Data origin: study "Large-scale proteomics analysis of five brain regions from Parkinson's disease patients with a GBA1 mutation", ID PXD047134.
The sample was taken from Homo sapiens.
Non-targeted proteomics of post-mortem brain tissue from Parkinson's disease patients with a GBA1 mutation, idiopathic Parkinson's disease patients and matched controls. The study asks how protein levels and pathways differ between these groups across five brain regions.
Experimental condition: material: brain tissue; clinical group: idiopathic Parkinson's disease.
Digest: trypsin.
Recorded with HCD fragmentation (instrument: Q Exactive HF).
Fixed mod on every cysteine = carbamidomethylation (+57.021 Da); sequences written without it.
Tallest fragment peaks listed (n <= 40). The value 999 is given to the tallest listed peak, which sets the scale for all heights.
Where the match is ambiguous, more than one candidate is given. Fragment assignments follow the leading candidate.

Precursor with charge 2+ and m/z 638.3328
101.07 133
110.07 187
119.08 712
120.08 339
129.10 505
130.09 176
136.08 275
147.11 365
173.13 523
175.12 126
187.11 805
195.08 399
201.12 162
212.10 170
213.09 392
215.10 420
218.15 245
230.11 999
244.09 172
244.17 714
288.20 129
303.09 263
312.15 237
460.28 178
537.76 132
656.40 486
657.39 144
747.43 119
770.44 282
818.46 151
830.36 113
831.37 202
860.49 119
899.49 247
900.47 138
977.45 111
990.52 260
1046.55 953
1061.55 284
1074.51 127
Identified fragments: 101.07 Q immonium, 120.08 F immonium, 129.10 y1-H2O, 130.09 y1-NH3, 147.11 y1, 201.12 y2-NH3, 212.10 b2-H2O, 213.09 b2-NH3, 218.15 y2, 230.11 b2, 460.28 y4, 656.40 y6, 770.44 y7, 899.49 y8, 1046.55 y9
Assignment: TQFENPVLEAK (0.99)
Chemical formula: C57H90N14O19; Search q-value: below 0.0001; Residues the ladder does not order: T1-Q2, P6-V7, L8-E9